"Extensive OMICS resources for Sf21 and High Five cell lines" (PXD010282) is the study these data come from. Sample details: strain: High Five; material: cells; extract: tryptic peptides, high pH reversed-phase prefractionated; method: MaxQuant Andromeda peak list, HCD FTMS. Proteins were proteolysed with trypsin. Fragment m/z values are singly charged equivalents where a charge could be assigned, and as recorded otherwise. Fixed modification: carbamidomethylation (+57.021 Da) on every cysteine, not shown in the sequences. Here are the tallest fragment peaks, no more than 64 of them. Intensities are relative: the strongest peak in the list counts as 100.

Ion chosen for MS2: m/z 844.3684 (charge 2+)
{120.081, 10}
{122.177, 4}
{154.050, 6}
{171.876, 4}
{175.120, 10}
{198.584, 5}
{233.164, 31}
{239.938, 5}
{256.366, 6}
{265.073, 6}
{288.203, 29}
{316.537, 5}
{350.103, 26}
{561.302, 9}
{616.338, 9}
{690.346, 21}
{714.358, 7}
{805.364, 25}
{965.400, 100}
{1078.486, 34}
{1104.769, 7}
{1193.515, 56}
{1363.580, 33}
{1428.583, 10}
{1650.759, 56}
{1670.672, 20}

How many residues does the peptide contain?
Residues: 14.

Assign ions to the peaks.
175.12 = y1+, 288.20 = y2+, 561.30 = y5+, 690.35 = y6+, 805.36 = y7+, 965.40 = y8+, 1078.49 = y9+, 1193.52 = y10+, 1363.58 = y12-CH4SO+, 233.16 = a2+, 350.10 = internal SM[+15.9949]D, 120.08 = F immonium

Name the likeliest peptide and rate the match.
1. LFSM[+15.9949]DLCDESGEIR - secure, 99%

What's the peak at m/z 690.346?
The ion y6+ gives the peak at m/z 690.346; it corresponds to the last 6 residues (ESGEIR), charge 1+.